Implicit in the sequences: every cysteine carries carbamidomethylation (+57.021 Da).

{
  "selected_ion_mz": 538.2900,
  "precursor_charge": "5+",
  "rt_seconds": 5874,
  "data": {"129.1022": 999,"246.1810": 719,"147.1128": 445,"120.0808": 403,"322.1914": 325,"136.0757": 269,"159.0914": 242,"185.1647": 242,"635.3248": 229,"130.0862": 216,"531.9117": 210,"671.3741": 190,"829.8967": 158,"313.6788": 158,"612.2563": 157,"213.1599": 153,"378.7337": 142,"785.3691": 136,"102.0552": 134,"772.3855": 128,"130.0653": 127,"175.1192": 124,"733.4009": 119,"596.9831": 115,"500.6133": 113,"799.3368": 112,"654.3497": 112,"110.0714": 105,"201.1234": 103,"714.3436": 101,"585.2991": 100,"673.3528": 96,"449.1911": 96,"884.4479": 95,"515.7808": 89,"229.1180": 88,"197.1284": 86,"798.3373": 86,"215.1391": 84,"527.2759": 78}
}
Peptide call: KKEEGVIDSSDKEIVAEAERLDVK, 90%
Molecular formula: C114H195N31O43
Mass error: +4.1 ppm
Explained intensity: 50%
Backbone bonds with an ion: 7 of 23
From protein: Eukaryotic translation initiation factor 5 (EIF5, P55010)
Protein's organism: Homo sapiens
Labelled peaks: [(147.1128, "y1"), (246.1810, "y2"), (515.7808, "y9²⁺"), (596.9831, "y16³⁺"), (635.3248, "y17³⁺"), (129.1022, "b2²⁺"), (671.3741, "b6"), (130.0862, "y1-NH3"), (654.3497, "b6-NH3"), (185.1647, "int(VI-CO)"), (201.1234, "int(ID-CO)"), (213.1599, "int(VI)"), (229.1180, "int(ID)"), (102.0552, "imm E")]

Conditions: The sample is from Homo sapiens. Conditions of this sample: strain: primary erythroid progenitor (CFU-E) cells; material: whole cell lysate; clinical group: healthy donor; treatment: unstimulated, growth factor deprived; method: label-free LC-MS/MS, Q Exactive. Digested with trypsin. Precursors were fragmented using HCD.